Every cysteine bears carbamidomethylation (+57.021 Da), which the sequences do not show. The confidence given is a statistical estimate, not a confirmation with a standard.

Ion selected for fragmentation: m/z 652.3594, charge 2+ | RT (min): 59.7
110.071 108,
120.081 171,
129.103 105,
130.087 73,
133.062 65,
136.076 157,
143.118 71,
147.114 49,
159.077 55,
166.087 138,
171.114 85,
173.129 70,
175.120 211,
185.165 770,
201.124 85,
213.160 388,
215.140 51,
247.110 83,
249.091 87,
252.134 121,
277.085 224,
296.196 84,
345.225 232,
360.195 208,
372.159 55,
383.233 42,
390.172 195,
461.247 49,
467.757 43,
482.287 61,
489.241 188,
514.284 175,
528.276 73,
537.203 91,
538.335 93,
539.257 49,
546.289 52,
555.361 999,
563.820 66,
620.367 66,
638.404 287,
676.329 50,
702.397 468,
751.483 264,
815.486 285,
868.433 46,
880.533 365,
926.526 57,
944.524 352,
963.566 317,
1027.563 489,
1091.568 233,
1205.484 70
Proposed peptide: LVM[+15.9949]ELM[+15.9949]PIGLR (prob. 99%)
Modifications: oxidation on M3 and oxidation on M6 | Precursor mass error: +0.2 ppm | Matched intensity: 77% | Bonds covered: 7 of 10 | Protein: Sodium/mannose cotransporter SLC5A10 (SLC5A10, A0PJK1) | Position in protein: 356-366 | Species: Homo sapiens | Measured neutral mass: 1302.704 Da | Order not shown by the fragments: L1-V2, P7-I8, G9-L10
Peak identities: {"175.120": "y1", "345.225": "y3", "555.361": "y5", "702.397": "y6", "815.486": "y7", "944.524": "y8", "1091.568": "y9", "546.289": "y9^2+", "213.160": "b2", "360.195": "b3", "489.241": "b4", "538.335": "y5-NH3", "638.404": "y6-CH4SO", "751.483": "y7-CH4SO", "880.533": "y8-CH4SO", "926.526": "y8-H2O", "1027.563": "y9-CH4SO", "514.284": "y9-CH4SO^2+", "296.196": "b3-CH4SO", "185.165": "a2", "461.247": "a4", "143.118": "internal IG-CO", "171.114": "internal IG", "247.110": "internal VM[+15.9949]", "249.091": "internal M[+15.9949]E-CO", "277.085": "internal M[+15.9949]E", "372.159": "internal M[+15.9949]EL-H2O", "390.172": "internal M[+15.9949]EL", "537.203": "internal M[+15.9949]ELM[+15.9949]"}

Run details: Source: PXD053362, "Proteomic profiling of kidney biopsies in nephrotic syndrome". The sample comes from Homo sapiens. Peptides were generated by digestion with trypsin. The instrument in this experiment was Orbitrap Exploris 480; ions were fragmented by HCD.